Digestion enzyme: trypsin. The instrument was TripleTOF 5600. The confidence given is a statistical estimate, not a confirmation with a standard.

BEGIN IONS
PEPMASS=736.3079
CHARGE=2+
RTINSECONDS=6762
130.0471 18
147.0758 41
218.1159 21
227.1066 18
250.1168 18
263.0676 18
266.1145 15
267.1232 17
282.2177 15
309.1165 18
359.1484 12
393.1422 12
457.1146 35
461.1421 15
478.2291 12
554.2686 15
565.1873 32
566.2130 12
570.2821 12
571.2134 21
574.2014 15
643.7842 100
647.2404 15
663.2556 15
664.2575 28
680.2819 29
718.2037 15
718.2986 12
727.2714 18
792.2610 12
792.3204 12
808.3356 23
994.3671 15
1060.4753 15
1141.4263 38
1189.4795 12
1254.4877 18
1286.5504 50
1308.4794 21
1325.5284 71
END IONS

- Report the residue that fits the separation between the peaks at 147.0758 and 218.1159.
  The two peaks differ by 71.0401; this matches alanine (A), residue mass 71.0371.

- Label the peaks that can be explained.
  147.08 y1 +Q, 218.12 y2 +A, 478.23 y4 +M[+15.9949]L, 680.28 y6 +SD, 808.34 y7 +Q, 393.14 b3 +NYD, 565.19 b5 +GD, 664.26 b6 +V, 792.32 b7 +Q, 994.37 b9 +SD, 1141.43 b10 +M[+15.9949], 1254.49 b11 +L, 1325.53 b12 +A, 663.26 y6-NH3, 647.24 b6-NH3, 1308.48 b12-NH3, 250.12 a2, 263.07 int. DM[+15.9949]

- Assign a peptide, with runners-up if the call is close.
  NYDGDVQSDM[+15.9949]LAQ
ID confidence: 0.90

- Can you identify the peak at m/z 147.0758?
  m/z 147.0758 is assigned as y1, that is, the last residue (Q), charge 1+.

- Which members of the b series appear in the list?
  b3, b5, b6, b7, b9, b10, b11 and b12.